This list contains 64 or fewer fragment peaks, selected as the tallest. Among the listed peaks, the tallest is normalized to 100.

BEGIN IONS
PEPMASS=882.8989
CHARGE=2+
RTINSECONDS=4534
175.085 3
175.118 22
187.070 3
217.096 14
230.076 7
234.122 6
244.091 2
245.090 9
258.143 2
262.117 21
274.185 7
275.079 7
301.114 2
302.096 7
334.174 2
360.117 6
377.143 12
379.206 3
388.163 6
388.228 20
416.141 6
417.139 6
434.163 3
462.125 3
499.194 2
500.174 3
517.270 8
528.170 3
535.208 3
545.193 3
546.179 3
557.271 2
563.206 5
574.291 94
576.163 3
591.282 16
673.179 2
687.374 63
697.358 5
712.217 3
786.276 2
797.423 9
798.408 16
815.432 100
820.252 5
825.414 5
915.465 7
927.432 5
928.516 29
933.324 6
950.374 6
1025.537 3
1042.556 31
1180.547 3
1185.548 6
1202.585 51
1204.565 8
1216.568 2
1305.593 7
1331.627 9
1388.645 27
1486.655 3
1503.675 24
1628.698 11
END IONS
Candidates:
#1 FNDGEC[+57.0215]NIQLGENVR: 0.99
PTMs: carbamidomethylation on C6
Chemical formula: C72H113N23O27S
Mass error: -3.7 ppm
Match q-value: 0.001
Residues whose order the peaks leave open: F1-N2
Interpreted peaks:
815.432 → y7
574.291 → y5
687.374 → y6
1202.585 → y10
1042.556 → y9
928.516 → y8
1388.645 → y12
1503.675 → y13
175.118 → y1
262.117 → b2
388.228 → y3
798.408 → y7-NH3
377.143 → b3
1331.627 → y11
797.423 → y7-H2O
245.090 → b2-NH3
517.270 → y4
274.185 → y2
275.079 → int C[+57.0215]N
302.096 → int DGE
230.076 → int ND
360.117 → b3-NH3
417.139 → b4-NH3
388.163 → int C[+57.0215]NI
416.141 → int NDGE
234.122 → a2
563.206 → b5
820.252 → b7-NH3
546.179 → b5-NH3
535.208 → a5
1486.655 → y13-NH3
187.070 → int GE
1025.537 → y9-NH3
462.125 → int DGEC[+57.0215]
545.193 → b5-H2O
434.163 → b4
301.114 → int GEN
244.091 → int EN

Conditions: Peptides were generated by digestion with trypsin. Data acquired on Q Exactive.